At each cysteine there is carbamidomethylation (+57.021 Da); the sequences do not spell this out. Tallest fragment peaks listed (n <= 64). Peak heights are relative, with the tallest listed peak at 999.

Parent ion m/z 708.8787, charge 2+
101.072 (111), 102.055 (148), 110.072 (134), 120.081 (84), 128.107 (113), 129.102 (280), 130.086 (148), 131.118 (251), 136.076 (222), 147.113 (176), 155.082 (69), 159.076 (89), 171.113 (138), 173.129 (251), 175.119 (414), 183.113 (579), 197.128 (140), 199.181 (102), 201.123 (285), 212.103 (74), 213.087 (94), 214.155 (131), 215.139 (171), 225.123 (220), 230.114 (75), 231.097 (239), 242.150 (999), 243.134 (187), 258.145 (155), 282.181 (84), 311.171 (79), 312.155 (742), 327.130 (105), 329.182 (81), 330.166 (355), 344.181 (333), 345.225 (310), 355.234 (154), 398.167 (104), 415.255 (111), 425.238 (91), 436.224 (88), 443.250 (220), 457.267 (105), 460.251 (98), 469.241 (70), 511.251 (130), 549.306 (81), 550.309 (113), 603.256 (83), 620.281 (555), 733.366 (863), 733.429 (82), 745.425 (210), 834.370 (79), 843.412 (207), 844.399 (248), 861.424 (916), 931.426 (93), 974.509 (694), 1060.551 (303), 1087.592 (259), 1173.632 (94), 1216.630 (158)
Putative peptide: VTELLQLCDAVR (confidence 0.99)
Modified residues: only the fixed ones; Theoretical neutral mass: 1415.7443 Da; Error: -1.0 ppm; Explained intensity: 73%; Bond coverage: 9 of 11; Neutral mass: 1415.743 Da; Residues the ladder does not order: V1-T2, A10-V11
Peaks accounted for:
175.12: y1
345.23: y3
460.25: y4
620.28: y5
733.37: y6
861.42: y7
974.51: y8
1087.59: y9
1216.63: y10
201.12: b2
330.17: b3
443.25: b4
603.26: y5-17
843.41: y7-18
844.40: y7-17
183.11: b2-18
312.16: b3-18
425.24: b4-18
173.13: a2
415.26: a4
171.11: int(AV)
213.09: int(TE-18)
214.16: int(LQ-28)
215.14: int(EL-28)
225.12: int(EL-18)
231.10: int(TE)
242.15: int(LQ)
243.13: int(EL)
344.18: int(TEL)
355.23: int(LLQ)
457.27: int(TELL)
101.07: Imm-Q
102.06: Imm-E

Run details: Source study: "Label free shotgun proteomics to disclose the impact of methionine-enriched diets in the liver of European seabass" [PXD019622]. Taxon: Dicentrarchus labrax. Liver protein extracted in urea/thiourea/CHAPS, 2-D cleanup, SP3 preparation, Trypsin/LysC digestion; nanoLC on 50 cm C18 EASY-Spray column coupled to Q Exactive, positive DDA top-10 HCD; TOP3 precursor-intensity label-free quantification. Sample conditions: material: liver; time: 85 days of feeding. Proteolytic enzyme: trypsin. For these measurements the instrument was Q Exactive.